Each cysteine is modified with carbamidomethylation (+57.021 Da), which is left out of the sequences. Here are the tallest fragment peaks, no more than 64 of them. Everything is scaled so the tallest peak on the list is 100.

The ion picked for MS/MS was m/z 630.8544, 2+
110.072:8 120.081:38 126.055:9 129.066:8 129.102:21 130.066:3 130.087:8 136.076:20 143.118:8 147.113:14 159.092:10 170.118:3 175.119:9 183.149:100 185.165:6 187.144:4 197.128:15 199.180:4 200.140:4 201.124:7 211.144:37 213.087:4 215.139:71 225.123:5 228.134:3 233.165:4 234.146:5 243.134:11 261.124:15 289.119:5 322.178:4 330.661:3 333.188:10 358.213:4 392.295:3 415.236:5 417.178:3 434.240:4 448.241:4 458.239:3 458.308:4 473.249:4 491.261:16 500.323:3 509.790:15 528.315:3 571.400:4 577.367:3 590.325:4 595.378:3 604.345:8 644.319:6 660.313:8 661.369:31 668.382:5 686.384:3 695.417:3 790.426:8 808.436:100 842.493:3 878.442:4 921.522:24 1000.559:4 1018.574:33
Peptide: EIPIFGLGTWK 0.99
Mods: none; Elemental formula: C62H93N13O15; Neutral mass: 1259.694 Da; Order not fixed by the main ion series: E1-I2, T9-W10
Peak assignments: 147.11 = y1; 434.24 = y3; 491.26 = y4; 604.35 = y5; 661.37 = y6; 808.44 = y7; 921.52 = y8; 1018.57 = y9; 509.79 = y9(2+); 243.13 = b2; 129.10 = y1-H2O; 130.09 = y1-NH3; 473.25 = y4-H2O; 790.43 = y7-H2O; 1000.56 = y9-H2O; 225.12 = b2-H2O; 322.18 = b3-H2O; 215.14 = a2; 183.15 = int. IP-CO; 211.14 = int. IP; 228.13 = int. GLG; 358.21 = int. PIF; 415.24 = int. PIFG; 458.24 = int. LGTW; 528.32 = int. PIFGL; 120.08 = imm F; 159.09 = imm W

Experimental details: The sample was sourced from Tenebrio molitor. Conditions of this sample: material: ovary; time: 1 days post-eclosion. Enzyme used for proteolysis: trypsin. Fragmentation: HCD; instrument: Q Exactive HF.